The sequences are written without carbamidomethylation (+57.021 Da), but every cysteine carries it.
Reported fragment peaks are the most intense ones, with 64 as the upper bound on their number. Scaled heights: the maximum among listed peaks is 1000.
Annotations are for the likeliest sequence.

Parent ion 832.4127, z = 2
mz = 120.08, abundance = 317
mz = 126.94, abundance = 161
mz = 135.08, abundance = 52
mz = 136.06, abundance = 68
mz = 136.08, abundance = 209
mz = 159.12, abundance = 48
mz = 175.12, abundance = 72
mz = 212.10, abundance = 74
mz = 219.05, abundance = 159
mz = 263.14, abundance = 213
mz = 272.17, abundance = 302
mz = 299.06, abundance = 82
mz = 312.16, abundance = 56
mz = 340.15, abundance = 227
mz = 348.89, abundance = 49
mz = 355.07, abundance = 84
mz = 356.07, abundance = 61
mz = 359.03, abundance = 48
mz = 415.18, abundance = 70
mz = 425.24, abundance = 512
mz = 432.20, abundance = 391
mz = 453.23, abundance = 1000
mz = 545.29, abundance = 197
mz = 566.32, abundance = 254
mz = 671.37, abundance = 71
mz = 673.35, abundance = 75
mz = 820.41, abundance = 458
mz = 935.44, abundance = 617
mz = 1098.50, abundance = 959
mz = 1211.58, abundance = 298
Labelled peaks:
- 175.12: y1 +R
- 272.17: y2 +P
- 432.20: y3 +C
- 545.29: y4 +I
- 673.35: y5 +Q
- 820.41: y6 +F
- 935.44: y7 +D
- 1098.50: y8 +Y
- 1211.58: y9 +L
- 340.15: b3 +[Gln->pyro-Glu]-QDL
- 453.23: b4 +L
- 566.32: b5 +L
- 415.18: y3-NH3
- 312.16: a3
- 425.24: a4
- 120.08: Imm-F
- 136.08: Imm-Y
Call: [Gln->pyro-Glu]-QDLLLYDFQICPR
Chance of being right: 99%
Lower-ranked matches: none
Mods: cyclisation to pyroglutamate on the N-terminus
Precursor mass error: +2.0 ppm
Backbone bonds with an ion: 10 of 12
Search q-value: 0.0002
Order not fixed by the main ion series: Q1-L3

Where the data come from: The digestion used trypsin. Fragmentation = HCD.